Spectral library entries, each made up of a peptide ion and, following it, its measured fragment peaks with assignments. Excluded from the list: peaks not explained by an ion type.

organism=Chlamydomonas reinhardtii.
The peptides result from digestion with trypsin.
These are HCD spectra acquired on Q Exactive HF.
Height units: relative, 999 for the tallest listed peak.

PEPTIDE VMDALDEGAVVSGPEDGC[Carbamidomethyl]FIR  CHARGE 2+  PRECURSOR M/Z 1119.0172
120.081;199 <F immonium>
175.119;666 <y1>
203.121;219 <a2>
228.134;157 <int. GAV>
231.115;188 <b2>
300.155;318 <int. DAL>
318.112;380 <int. MDA>
346.143;459 <b3>
389.183;150 <a4>
415.183;165 <int. DALD>
417.178;300 <b4>
652.323;811 <y5>
902.395;256 <b9>
993.443;243 <y8>
1050.468;650 <y9>
1137.499;999 <y10>
1219.546;154 <y11-17>
1236.569;778 <y11>
1237.571;945 <y11 M+1>
1335.647;393 <y12>
1463.699;305 <y14>
1464.690;503 <y14 M+1>
P(correct): 99%

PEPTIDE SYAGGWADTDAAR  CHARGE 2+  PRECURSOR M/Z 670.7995
136.076;259 <Y immonium>
159.092;165 <W immonium>
175.119;200 <y1>
223.108;999 <a2>
251.103;397 <b2>
317.193;202 <y3>
351.165;153 <y7-18^2>
414.214;62 <y4-18>
533.267;179 <y5>
648.293;164 <y6>
719.333;342 <y7>
905.410;66 <y8>
962.431;115 <y9>
1090.495;253 <y11>
P(correct): 99%